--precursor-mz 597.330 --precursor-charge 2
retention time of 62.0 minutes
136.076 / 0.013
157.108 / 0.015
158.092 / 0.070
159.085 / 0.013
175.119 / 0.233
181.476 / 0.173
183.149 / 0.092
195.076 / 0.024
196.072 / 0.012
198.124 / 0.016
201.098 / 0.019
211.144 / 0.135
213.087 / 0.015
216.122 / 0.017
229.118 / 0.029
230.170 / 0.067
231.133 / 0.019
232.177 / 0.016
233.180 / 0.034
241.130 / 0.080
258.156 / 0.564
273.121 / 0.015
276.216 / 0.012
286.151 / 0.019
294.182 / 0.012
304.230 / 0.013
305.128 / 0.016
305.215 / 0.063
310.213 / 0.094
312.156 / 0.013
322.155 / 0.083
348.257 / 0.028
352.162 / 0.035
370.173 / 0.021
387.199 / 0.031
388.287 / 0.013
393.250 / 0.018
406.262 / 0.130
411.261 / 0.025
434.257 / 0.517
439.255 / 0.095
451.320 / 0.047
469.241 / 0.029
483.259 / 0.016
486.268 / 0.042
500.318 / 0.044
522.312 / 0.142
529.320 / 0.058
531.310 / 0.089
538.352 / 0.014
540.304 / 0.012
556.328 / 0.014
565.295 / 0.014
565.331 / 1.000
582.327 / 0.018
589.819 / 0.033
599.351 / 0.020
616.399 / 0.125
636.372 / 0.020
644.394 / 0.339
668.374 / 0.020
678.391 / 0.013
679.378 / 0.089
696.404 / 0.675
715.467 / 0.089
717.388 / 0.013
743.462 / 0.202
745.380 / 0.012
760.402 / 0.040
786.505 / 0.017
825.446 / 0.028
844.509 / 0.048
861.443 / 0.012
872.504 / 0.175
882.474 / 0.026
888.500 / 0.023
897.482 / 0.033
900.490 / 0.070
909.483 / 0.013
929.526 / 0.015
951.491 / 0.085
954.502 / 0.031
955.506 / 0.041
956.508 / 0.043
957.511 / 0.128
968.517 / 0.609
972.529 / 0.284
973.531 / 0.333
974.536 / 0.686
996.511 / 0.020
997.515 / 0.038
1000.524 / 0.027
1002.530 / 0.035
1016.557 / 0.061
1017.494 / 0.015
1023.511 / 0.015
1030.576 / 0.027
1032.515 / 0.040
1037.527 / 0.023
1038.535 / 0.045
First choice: [TMTpro]-EPIVEM[Oxidation]R - 98%
Modifications: a TMTpro tag on the N-terminus and oxidation on M6; Theoretical neutral mass: 1192.6446 Da; Explained intensity: 52%; Backbone bonds with an ion: 6 of 6
Explained peaks: y1 at 175.12, y2 at 322.16, y6 at 760.40, b1 at 434.26, b2 at 531.31, b3 at 644.39, b4 at 743.46, b5 at 872.50, y1-18 at 157.11, y1-17 at 158.09, y2-64 at 258.16, y2-17 at 305.13, y3-64 at 387.20, y4-64 at 486.27, y5-64 at 599.35, y6-64 at 696.40, a1 at 406.26, a3 at 616.40, a4 at 715.47, a5 at 844.51, parent-64(2+) at 565.33, int. PIV at 310.21, int. PIVE at 439.26, tag ion at 305.22

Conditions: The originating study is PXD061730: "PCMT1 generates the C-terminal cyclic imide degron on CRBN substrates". Organisms in this study: Homo sapiens and Mus musculus. Digestion: trypsin. The mass spectrometer used was Orbitrap Eclipse, with HCD as the fragmentation method.